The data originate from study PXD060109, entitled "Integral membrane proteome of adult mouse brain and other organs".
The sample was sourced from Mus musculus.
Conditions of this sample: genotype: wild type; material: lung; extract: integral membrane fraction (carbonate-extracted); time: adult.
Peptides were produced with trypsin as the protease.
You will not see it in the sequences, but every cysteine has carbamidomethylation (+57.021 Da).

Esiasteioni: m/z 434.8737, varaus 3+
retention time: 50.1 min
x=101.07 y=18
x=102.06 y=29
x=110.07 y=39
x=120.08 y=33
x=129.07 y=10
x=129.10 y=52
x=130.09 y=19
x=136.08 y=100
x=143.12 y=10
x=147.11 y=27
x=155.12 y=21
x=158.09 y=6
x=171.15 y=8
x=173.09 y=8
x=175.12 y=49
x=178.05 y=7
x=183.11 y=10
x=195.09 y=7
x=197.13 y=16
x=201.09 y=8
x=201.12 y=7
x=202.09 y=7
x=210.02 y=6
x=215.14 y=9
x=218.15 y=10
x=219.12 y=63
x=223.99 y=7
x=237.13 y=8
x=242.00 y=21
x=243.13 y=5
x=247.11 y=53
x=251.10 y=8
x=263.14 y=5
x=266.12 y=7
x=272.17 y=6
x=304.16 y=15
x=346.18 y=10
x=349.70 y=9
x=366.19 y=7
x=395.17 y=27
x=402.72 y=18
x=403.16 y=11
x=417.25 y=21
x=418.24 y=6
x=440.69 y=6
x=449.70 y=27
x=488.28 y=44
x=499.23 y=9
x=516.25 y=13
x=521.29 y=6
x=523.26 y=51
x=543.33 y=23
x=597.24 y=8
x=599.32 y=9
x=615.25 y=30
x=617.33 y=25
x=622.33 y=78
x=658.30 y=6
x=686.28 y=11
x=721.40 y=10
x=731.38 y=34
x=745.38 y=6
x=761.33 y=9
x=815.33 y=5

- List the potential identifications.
  HGAEYGAEALER
Est. probability: 99%

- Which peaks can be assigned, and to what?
  immonium E (102.06), immonium H (110.07), immonium Y (136.08), y1-NH3 (158.09), y1 (175.12), b2 (195.09), b3 (266.12), y2 (304.16), b4 (395.17), y3 (417.25), y4 (488.28), b6-H2O (597.24), y5-H2O (599.32), b6 (615.25), y5 (617.33), a7 (658.30), b7 (686.28), y7 (745.38), b8 (815.33)

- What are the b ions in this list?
  b2, b3, b4, b6, b7 and b8.